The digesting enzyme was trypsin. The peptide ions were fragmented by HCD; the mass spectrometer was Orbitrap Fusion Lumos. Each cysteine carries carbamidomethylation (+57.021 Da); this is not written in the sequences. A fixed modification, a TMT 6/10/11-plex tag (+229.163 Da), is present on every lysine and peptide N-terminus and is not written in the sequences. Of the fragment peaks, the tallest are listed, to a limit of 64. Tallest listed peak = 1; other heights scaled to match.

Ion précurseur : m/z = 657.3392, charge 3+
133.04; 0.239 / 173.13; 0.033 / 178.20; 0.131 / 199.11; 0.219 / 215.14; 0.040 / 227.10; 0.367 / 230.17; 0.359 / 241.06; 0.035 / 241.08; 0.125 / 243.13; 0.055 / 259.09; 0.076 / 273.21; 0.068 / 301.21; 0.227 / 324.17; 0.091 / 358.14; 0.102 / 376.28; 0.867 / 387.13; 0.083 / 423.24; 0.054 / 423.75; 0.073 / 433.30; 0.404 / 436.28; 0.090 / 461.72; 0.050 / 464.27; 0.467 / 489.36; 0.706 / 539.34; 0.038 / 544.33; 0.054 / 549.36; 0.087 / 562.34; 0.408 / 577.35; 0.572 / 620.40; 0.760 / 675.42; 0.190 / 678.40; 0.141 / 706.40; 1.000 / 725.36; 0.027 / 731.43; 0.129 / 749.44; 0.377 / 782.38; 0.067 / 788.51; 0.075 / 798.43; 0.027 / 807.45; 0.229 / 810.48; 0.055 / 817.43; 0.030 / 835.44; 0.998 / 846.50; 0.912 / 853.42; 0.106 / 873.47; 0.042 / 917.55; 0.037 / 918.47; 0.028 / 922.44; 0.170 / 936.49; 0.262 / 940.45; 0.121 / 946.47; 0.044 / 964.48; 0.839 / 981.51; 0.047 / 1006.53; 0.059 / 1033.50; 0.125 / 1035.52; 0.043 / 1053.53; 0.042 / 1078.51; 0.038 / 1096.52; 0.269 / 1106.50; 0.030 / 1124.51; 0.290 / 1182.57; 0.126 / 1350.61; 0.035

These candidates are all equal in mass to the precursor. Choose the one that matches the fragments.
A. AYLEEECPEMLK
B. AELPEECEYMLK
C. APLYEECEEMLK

It's A: AYLEEECPEMLK. b and y ions matched: 15 for A, 5 for B and 6 for C.

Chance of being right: 99%
Peak annotations: 376.28 y1 | 489.36 y2 | 620.40 y3 | 749.44 y4 | 846.50 y5 | 423.75 y5^2 | 1006.53 y6 | 301.21 b1 | 464.27 b2 | 577.35 b3 | 706.40 b4 | 835.44 b5 | 964.48 b6 | 1124.51 b7 | 1350.61 b9 | 731.43 y4-H2O | 817.43 b5-H2O | 946.47 b6-H2O | 1106.50 b7-H2O | 273.21 a1 | 436.28 a2 | 549.36 a3 | 678.40 a4 | 807.45 a5 | 936.49 a6 | 1096.52 a7 | 199.11 int. PE-CO | 215.14 int. LE-CO | 227.10 int. PE | 241.08 int. EE-H2O | 243.13 int. LE | 259.09 int. EE | 358.14 int. PEM | 387.13 int. ECP | 133.04 Imm-C(cam) | 230.17 cleaved tag